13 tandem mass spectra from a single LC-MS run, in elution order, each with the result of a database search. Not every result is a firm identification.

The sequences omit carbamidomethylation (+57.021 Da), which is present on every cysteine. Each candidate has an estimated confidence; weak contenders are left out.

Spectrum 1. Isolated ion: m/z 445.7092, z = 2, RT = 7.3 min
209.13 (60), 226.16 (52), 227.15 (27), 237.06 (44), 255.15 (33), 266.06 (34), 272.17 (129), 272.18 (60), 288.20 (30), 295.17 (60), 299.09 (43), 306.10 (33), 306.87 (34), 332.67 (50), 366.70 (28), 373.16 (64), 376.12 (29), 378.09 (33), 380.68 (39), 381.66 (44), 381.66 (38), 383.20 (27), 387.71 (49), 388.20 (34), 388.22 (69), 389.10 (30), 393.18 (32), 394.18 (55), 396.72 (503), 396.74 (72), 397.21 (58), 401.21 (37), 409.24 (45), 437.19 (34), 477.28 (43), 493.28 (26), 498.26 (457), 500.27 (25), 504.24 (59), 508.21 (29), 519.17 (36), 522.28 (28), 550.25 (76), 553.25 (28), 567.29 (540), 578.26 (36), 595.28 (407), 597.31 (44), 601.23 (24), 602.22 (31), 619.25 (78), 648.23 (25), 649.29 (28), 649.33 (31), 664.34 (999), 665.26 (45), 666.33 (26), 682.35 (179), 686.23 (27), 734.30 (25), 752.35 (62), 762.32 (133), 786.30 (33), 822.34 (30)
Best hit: KPS[Phospho]PEPR (confidence 98%)
Interpreted peaks:
209.13  b2-17
226.16  b2
255.15  y2-17
272.17  y2
295.17  b3-98
381.66  y6^2
383.20  y3-18
396.72  prec-98^2
401.21  y3
437.19  prec-17^2
498.26  y4
567.29  y5-98
601.23  b5-18
602.22  b5-17
619.25  b5
648.23  y5-17
664.34  y6-98
665.26  y5
762.32  y6

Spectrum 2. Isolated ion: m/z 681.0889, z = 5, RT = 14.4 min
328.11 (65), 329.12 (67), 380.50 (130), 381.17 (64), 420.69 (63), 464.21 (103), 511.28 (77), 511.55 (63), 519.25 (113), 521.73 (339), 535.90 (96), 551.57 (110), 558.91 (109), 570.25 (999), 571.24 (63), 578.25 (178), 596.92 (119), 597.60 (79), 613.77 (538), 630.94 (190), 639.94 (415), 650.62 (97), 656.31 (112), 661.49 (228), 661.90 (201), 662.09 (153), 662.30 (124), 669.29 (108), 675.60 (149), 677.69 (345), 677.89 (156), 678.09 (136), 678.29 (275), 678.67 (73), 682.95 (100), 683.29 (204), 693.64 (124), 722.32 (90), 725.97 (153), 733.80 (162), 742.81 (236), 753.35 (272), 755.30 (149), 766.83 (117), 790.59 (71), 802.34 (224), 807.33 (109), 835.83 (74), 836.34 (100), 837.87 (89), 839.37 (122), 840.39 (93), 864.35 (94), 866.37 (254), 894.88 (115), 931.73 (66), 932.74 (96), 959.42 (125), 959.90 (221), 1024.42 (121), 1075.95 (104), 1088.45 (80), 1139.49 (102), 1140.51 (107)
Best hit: SDINDTGFFMNLEEDMTSDVS[Phospho]KINEGIGDK (confidence 30%); else SDINDTGFFMNLEEDMTS[Phospho]DVSKINEGIGDK (confidence 10%); else SDINDTGFFMNLEEDMT[Phospho]SDVSKINEGIGDK (confidence 5%); else none of these (confidence 55%)
Positional isomers that this scan does not fully resolve.
Interpreted peaks for the leading candidate:
596.92  y16^3
639.94  y17^3
661.49  prec-98^5
677.69  prec-17^5
677.89  prec-17^5 13C
678.09  prec-17^5 13C2
678.29  prec-17^5 13C3
682.95  y18^3
683.29  y18^3 13C
802.34  y21^3
894.88  y16^2

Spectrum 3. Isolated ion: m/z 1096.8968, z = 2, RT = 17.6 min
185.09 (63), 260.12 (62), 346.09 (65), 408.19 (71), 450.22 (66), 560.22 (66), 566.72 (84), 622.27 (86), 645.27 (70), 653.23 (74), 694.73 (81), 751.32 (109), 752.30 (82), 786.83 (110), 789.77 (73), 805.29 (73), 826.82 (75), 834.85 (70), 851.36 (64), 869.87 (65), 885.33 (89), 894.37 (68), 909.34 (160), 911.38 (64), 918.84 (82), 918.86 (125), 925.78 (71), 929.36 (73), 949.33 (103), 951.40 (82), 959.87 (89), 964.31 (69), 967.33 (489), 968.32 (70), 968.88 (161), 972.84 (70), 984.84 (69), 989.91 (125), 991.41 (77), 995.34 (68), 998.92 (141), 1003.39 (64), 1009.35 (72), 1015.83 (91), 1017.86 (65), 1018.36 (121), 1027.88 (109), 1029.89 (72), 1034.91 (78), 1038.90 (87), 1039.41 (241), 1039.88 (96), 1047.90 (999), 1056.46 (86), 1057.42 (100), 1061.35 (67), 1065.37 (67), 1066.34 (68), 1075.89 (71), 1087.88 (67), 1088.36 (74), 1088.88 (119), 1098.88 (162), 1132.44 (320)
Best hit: SATPS[Phospho]PSS[Phospho]SVHEDEGDDTSK (confidence 20%); else SATPS[Phospho]PSSS[Phospho]VHEDEGDDTSK (confidence 20%); else SATPS[Phospho]PS[Phospho]SSVHEDEGDDTSK (confidence 15%); else SATPSPSS[Phospho]S[Phospho]VHEDEGDDTSK (confidence 10%); else none of these (confidence 35%)
Positional isomers that this scan does not fully resolve.
Interpreted peaks for the leading candidate:
260.12  b3
450.22  y4
566.72  y10^2
622.27  y6
751.32  y7
967.33  y17^2
968.88  y18-98^2
1009.35  y18-17^2
1017.86  y18^2
1018.36  y18^2 13C
1047.90  prec-98^2
1061.35  b10
1087.88  prec-18^2
1132.44  y10

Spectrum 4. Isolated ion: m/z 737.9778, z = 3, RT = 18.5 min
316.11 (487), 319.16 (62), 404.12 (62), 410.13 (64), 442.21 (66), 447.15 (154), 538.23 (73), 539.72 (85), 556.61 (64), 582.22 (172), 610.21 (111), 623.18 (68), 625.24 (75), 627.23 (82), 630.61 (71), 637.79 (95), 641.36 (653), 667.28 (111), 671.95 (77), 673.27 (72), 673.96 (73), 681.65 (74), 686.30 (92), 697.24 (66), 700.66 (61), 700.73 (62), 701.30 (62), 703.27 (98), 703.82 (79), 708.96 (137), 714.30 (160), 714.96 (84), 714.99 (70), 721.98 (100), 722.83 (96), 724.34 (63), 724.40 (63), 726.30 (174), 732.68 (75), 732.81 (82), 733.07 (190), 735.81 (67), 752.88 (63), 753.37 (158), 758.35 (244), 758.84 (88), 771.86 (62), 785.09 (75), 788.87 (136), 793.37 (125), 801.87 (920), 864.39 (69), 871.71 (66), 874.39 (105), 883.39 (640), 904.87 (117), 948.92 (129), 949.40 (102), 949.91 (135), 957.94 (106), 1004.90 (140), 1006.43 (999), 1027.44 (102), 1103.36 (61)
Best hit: AEDMYSAQSHQAAT[Phospho]PPKDGK (confidence 95%)
Interpreted peaks:
316.11  b3
319.16  y3
410.13  int(DMY)
447.15  b4
582.22  a5
610.21  b5
641.36  y6
697.24  b6
714.30  y19^3
722.83  y13^2
724.40  y7-98
752.88  y15-98^2
758.35  y14^2
801.87  y15^2
874.39  y16-18^2
883.39  y16^2
948.92  y17^2
1004.90  b18^2
1006.43  y18^2

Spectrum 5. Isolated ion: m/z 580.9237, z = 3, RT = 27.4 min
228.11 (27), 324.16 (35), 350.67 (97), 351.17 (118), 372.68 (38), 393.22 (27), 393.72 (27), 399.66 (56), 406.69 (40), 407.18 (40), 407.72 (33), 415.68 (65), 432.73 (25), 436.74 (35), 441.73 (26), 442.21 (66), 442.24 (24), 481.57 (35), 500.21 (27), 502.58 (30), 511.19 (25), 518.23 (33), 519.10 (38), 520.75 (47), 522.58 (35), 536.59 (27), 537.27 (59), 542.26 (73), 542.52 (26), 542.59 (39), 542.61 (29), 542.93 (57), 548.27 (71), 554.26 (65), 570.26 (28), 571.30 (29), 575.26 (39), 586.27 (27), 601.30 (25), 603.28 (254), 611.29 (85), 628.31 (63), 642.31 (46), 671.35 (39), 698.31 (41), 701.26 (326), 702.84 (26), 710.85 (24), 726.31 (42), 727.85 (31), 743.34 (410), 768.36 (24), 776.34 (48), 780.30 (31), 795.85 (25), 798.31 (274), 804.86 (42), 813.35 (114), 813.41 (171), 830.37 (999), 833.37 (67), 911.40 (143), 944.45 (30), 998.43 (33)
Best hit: QNQSRESLEQAQS[Phospho]R (confidence 90%)
Interpreted peaks:
350.67  y6-98^2
399.66  y6^2
406.69  b7-18^2
407.18  b7-17^2
415.68  b7^2
548.27  prec-98^3
571.30  y5-98
575.26  prec-17^3
726.31  b6-17
743.34  b6
780.30  y6-18
798.31  y6
813.35  b7-17
813.41  y7-98
830.37  b7
911.40  y7
998.43  y8

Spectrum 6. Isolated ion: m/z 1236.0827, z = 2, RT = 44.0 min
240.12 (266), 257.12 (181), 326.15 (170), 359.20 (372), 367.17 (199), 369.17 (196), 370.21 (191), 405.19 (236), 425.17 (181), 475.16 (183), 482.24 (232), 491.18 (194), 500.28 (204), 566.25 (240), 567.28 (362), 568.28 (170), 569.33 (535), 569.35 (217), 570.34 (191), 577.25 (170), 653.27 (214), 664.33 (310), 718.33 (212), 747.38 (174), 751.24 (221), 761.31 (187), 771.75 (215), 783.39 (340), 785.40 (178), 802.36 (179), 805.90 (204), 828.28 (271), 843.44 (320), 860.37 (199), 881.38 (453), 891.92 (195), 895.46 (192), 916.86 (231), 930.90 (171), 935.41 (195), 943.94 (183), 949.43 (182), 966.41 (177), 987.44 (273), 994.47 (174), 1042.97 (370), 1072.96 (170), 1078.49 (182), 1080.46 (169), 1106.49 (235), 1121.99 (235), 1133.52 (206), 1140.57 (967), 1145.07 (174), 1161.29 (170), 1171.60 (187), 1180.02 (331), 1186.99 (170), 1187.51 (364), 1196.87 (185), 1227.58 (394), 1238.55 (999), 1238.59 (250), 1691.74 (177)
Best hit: QLQQSPTPTCPTPELGS[Phospho]PLPSR (confidence 85%); else none of these (confidence 15%)
Interpreted peaks:
359.20  y3
370.21  b3
567.28  b5-18
568.28  b5-17
569.35  y5
664.33  b6-18
718.33  y6-18
747.38  y14-98^2
783.39  b7
935.41  y17-17^2
943.94  y17^2
987.44  y18^2
1042.97  y19-17^2
1106.49  y20-18^2
1227.58  prec-17^2
1238.59  b11

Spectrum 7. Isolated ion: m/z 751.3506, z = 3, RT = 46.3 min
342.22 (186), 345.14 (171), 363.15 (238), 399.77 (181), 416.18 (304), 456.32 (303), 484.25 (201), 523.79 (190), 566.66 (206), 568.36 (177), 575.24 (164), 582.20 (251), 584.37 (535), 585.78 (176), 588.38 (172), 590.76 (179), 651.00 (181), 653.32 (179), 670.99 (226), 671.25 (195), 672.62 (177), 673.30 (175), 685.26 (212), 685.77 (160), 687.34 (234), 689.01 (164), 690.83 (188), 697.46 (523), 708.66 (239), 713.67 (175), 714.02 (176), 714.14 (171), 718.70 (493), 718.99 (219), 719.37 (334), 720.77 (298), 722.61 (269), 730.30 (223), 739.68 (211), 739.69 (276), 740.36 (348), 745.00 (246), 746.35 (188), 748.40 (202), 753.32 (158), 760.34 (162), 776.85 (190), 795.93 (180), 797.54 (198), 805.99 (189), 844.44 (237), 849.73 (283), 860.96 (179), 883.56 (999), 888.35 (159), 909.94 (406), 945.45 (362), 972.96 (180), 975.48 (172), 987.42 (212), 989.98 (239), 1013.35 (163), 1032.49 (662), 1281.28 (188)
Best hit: STSSAMS[Phospho]GSHQDLSVIQPIVK (confidence 45%); else STSSAMSGS[Phospho]HQDLSVIQPIVK (confidence 40%)
Positional isomers that this scan does not fully resolve.
Interpreted peaks for the leading candidate:
345.14  b4-18
363.15  b4
416.18  b5-18
456.32  y4
584.37  y5
685.26  b13^2
697.46  y6
718.70  prec-98^3
860.96  y16-98^2
883.56  y8
909.94  y16^2
945.45  y17^2
1013.35  b10
1032.49  y19^2

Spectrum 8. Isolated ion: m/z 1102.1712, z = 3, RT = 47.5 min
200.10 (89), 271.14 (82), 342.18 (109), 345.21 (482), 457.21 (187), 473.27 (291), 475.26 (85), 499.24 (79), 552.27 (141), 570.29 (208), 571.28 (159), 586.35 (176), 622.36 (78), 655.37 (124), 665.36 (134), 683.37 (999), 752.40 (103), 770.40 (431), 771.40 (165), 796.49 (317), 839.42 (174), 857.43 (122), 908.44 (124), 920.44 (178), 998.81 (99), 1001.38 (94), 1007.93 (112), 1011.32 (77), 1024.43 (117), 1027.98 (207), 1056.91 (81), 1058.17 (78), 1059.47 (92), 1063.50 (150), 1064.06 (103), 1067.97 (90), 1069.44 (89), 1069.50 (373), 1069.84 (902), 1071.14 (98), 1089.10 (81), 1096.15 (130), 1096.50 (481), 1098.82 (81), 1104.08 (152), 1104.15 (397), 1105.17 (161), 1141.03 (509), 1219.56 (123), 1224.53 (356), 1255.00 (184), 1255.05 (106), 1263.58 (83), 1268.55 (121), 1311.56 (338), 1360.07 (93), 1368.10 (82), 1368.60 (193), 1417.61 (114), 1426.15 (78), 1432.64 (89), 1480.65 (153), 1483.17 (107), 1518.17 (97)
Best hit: GAAAADLLSSS[Phospho]PESQHGGTQS[Phospho]PGGGQPLLQPTK (confidence 80%); else GAAAADLLSSS[Phospho]PESQHGGT[Phospho]QSPGGGQPLLQPTK (confidence 10%)
Positional isomers that this scan does not fully resolve.
Interpreted peaks for the leading candidate:
200.10  b3
271.14  b4
342.18  b5
345.21  y3
457.21  b6
473.27  y4
552.27  b7-18
570.29  b7
586.35  y5
655.37  a8
665.36  b8-18
683.37  b8
752.40  b9-18
770.40  b9
796.49  y7
839.42  b10-18
857.43  b10
920.44  y18^2
1007.93  b21-98^2
1024.43  b11
1027.98  y20^2
1056.91  b21^2
1059.47  y31^3
1069.50  prec-98^3
1069.84  prec-98^3 13C
1096.15  prec-18^3
1096.50  prec-17^3
1141.03  y22^2
1224.53  y23^2
1255.00  b26^2
1311.56  y25^2
1360.07  b28^2
1368.10  y26^2
1368.60  y26^2 13C
1480.65  b30^2

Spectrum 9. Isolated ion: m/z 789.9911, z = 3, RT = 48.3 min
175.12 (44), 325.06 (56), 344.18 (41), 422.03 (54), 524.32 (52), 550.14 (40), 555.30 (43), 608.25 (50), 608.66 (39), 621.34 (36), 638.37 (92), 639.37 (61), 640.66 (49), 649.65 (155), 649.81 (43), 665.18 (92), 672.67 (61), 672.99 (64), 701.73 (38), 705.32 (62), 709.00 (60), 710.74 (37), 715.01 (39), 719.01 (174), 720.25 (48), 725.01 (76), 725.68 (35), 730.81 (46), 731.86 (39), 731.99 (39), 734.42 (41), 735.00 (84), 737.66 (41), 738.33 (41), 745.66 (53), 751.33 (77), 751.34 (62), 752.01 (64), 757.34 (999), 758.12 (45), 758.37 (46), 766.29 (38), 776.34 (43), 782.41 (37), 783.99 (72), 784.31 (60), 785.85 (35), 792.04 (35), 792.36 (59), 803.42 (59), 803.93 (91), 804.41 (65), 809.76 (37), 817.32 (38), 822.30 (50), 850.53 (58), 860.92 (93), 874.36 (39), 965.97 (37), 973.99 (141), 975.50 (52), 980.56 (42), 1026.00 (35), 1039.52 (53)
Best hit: S[Phospho]SS[Phospho]PEDPERDEEVLNHVLR (confidence 55%); else SS[Phospho]S[Phospho]PEDPERDEEVLNHVLR (confidence 25%); else S[Phospho]S[Phospho]SPEDPERDEEVLNHVLR (confidence 10%)
Positional isomers that this scan does not fully resolve.
Interpreted peaks for the leading candidate:
175.12  y1
422.03  b3
524.32  y4
621.34  y5-17
638.37  y5
649.65  y16^3
665.18  b6-98
705.32  y17^3
710.74  b12-98^2
734.42  y6-17
757.34  prec-98^3
783.99  prec-18^3
784.31  prec-17^3
803.42  y13^2
850.53  y7
860.92  y14^2
973.99  y16^2

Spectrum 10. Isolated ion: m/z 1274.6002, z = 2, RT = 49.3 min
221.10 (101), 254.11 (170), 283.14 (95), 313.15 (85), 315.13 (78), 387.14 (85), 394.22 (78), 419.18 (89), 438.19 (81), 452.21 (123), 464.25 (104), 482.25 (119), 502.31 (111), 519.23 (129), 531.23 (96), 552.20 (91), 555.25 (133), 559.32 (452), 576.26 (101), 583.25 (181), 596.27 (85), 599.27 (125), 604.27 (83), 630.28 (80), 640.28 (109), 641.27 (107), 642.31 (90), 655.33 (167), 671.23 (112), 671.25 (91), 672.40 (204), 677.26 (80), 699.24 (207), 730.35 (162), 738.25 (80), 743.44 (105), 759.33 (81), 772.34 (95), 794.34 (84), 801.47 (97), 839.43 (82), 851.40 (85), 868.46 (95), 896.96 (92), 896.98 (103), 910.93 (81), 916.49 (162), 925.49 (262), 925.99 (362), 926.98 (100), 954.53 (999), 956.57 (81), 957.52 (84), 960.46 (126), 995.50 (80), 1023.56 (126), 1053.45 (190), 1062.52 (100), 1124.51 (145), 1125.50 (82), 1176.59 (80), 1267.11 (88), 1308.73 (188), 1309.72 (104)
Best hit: M[Oxidation]TSS[Phospho]PVGPGTASAGPSLPGGALPTSVR (confidence 65%); else M[Oxidation]TS[Phospho]SPVGPGTASAGPSLPGGALPTSVR (confidence 15%); else M[Oxidation]T[Phospho]SSPVGPGTASAGPSLPGGALPTSVR (confidence 10%)
Positional isomers that this scan does not fully resolve.
Interpreted peaks for the leading candidate:
221.10  a2
283.14  int(PGGA)
559.32  y5
671.25  a6
672.40  y6
699.24  b6
738.25  b7-18
743.44  y7
896.98  y20^2
916.49  y21-18^2
925.49  y21^2
925.99  y21^2 13C
954.53  y10
1023.56  y23^2
1308.73  y14

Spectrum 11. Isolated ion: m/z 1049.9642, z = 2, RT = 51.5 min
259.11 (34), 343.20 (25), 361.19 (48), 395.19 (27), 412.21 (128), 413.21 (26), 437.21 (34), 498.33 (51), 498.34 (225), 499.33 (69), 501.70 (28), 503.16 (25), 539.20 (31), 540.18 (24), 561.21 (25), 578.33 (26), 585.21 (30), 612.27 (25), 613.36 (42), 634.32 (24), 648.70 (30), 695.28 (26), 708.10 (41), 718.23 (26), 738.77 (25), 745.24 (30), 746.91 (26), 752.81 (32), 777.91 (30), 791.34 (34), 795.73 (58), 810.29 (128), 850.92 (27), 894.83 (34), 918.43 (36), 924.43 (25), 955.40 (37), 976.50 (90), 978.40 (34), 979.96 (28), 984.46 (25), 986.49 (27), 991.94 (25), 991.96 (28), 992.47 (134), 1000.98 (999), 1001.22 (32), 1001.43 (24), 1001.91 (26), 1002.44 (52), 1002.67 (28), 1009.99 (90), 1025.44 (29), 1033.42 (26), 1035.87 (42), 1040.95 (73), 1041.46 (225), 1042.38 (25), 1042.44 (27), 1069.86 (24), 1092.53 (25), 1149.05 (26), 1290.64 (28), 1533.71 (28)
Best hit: RWS[Phospho]GNEPTDEFSDLPLR (confidence 90%)
Interpreted peaks:
412.21  b3-98
413.21  int(SDLP)
498.34  y4
613.36  y5
810.29  b6
976.50  y8
1000.98  prec-98^2
1025.44  b9-98
1040.95  prec-18^2
1041.46  prec-17^2

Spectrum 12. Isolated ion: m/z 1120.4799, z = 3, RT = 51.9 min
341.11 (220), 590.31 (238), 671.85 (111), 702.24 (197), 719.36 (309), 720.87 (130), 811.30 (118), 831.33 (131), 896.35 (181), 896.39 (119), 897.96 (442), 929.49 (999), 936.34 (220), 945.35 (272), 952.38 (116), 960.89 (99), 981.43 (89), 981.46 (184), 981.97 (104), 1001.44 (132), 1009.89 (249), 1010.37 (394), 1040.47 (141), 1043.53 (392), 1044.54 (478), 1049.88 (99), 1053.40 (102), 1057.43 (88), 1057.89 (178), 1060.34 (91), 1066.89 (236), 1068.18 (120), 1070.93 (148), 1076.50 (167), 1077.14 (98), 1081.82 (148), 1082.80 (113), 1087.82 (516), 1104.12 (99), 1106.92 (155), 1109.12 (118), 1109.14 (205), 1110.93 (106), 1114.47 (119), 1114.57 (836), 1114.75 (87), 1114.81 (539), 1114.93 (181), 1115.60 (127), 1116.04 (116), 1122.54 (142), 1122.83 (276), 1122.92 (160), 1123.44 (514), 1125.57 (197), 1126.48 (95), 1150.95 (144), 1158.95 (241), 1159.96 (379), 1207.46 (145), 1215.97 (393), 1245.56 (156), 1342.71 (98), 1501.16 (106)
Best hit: ENDPMDSHQSQES[Phospho]PNLENIANPLEENVTK (confidence 60%); else ENDPMDSHQS[Phospho]QESPNLENIANPLEENVTK (confidence 15%); else ENDPMDS[Phospho]HQSQESPNLENIANPLEENVTK (confidence 10%)
Positional isomers that this scan does not fully resolve.
Interpreted peaks for the leading candidate:
341.11  b3-18
590.31  y5
702.24  b6
719.36  y6
896.35  b16-98^2
897.96  y16^2
929.49  y8
936.34  b16-18^2
945.35  b16^2
960.89  b17-98^2
981.46  y17^2
1009.89  b17^2
1043.53  y9
1044.54  y9 13C
1057.89  b18-18^2
1066.89  b18^2
1087.82  prec-98^3
1114.47  prec-18^3
1114.57  y10
1114.81  prec-17^3
1114.93  b19-17^2
1123.44  b19^2
1158.95  b20^2
1207.46  b21-17^2
1215.97  b21^2
1501.16  y26^2

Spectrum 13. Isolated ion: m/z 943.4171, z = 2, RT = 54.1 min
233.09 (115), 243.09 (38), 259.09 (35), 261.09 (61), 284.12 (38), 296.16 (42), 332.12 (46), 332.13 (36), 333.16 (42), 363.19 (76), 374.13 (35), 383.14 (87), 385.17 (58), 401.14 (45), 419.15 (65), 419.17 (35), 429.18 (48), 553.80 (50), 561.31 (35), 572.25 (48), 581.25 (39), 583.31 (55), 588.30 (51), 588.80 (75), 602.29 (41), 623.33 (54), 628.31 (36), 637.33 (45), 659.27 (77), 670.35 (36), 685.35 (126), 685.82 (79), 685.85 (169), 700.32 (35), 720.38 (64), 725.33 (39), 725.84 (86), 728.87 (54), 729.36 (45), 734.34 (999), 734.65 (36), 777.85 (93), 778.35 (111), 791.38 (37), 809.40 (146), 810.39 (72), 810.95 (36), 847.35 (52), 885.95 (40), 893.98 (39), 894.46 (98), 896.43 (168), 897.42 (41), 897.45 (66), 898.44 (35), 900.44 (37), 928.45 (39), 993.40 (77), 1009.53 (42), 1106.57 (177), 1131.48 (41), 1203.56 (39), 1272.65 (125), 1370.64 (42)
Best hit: EMASPPS[Phospho]PLSGEFLDTK (confidence 99%)
Interpreted peaks:
233.09  a2
261.09  b2
332.13  b3
363.19  y3
401.14  b4-18
419.17  b4
572.25  int(PPS[Phospho]PL)
588.30  y11-98^2
623.33  y5
659.27  int(PPS[Phospho]PLS)
685.35  y13-98^2
685.82  y12^2
685.85  y13-98^2 13C
725.33  y13-18^2
725.84  y13-17^2
728.87  y14-98^2
734.34  y13^2
777.85  y14^2
778.35  y14^2 13C
791.38  y7-18
809.40  y7
896.43  y8
1009.53  y9
1106.57  y10
1272.65  y12-98
1370.64  y12

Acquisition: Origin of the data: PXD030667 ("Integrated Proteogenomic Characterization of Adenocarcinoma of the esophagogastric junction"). Species sampled: Homo sapiens. enzyme=trypsin. The instrument was autoflex.